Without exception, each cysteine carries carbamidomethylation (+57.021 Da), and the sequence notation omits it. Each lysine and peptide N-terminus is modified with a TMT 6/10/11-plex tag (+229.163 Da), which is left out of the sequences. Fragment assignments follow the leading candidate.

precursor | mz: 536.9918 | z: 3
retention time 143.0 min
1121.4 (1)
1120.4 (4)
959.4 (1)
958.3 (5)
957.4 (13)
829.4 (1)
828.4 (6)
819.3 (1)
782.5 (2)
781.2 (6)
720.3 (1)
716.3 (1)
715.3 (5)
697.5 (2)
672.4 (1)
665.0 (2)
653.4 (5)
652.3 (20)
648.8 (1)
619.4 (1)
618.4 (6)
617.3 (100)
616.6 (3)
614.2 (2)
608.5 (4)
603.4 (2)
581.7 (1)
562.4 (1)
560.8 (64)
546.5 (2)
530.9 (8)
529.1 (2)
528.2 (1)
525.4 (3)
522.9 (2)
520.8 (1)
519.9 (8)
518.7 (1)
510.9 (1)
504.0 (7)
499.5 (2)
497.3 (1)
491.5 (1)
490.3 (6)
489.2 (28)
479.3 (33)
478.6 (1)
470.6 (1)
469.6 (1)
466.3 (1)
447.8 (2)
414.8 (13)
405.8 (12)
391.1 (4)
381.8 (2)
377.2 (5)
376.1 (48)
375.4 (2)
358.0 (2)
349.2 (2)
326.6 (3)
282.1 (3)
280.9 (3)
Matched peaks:
mz,ion
376.1,y1 +K
489.2,y2 +I
652.3,y3 +Y
326.6,y3(2+)
781.2,y4 +E
391.1,y4(2+)
715.3,b5
828.4,b6 +I
414.8,b6(2+)
957.4,b7 +E
479.3,b7(2+)
1120.4,b8 +Y
560.8,b8(2+)
617.3,b9(2+) +I
405.8,b6-H2O(2+)
530.9,prec-H2O(3+)
377.2,y1 isotope
490.3,y2 isotope
653.4,y3 isotope
716.3,b5 isotope
829.4,b6 isotope
958.3,b7 isotope
1121.4,b8 isotope
First choice: ALEATIEYIK
How sure: 99%
Modified residues: only the fixed ones
Precursor error: -0.3 ppm
Intensity explained: 82%
Backbone bonds with an ion: 5 of 9
Source protein: Talin-2 (Tln2, Q71LX4)
Residues: 2057-2066
Residues whose order the peaks leave open: A1-T5

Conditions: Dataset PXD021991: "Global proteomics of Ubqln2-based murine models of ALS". Species in the dataset: Homo sapiens and Mus musculus. Conditions of this sample: material: hippocampus; tmt channels: Ubqln2 knockout and wild type littermates mixed; method: TMT10-plex SPS-MS3, Orbitrap Fusion; fraction: 8. Protease for the digest: trypsin. Fragmentation was done with CID. Fragment masses are of low resolution, good to about 0.5 m/z.